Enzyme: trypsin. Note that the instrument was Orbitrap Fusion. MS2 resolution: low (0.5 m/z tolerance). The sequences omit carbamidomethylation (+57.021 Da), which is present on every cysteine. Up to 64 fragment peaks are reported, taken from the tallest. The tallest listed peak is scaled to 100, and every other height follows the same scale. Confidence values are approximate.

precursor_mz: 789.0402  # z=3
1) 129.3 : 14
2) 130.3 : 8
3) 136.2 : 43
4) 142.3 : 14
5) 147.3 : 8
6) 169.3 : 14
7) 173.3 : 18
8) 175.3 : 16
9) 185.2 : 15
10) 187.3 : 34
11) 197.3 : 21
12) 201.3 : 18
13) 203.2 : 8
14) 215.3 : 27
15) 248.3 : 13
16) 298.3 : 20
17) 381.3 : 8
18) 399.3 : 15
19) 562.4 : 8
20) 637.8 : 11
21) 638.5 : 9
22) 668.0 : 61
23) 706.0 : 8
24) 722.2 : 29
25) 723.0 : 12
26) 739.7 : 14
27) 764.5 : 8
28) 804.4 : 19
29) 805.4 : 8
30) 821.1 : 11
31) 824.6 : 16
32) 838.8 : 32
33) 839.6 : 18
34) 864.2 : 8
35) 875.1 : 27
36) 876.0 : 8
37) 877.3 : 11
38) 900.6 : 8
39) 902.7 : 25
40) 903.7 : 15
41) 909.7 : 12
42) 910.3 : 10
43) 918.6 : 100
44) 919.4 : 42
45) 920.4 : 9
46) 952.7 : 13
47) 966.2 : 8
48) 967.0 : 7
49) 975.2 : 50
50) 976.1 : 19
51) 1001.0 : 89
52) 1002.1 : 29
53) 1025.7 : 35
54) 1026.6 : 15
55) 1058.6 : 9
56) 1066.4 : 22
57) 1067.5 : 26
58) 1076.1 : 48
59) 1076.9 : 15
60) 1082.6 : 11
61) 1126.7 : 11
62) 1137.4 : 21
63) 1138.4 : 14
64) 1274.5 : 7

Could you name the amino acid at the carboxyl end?
Residue: arginine (R).

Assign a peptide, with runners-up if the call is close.
LTTTLSTNQMHAFDQNNCLR
Estimated confidence: high
Next best: -

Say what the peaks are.
y1 (175.3); a2 (187.3); b2 (215.3); b4-H2O (399.3); y4 (562.4); y10++ (637.8); y6 (804.4); y6 13C (805.4); y13++ (824.6); y14++ (875.1); b16++ (902.7); y15++ (918.6); y16++ (975.2); y17++ (1025.7); y8 (1066.4); y18++ (1076.1); y19++ (1126.7); y9 (1137.4); y9 13C (1138.4); y10 (1274.5)

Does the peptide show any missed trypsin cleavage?
No missed cleavages.

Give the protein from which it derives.
DNA topoisomerase 2 (Top2, P15348, Drosophila melanogaster), residues 973 to 992.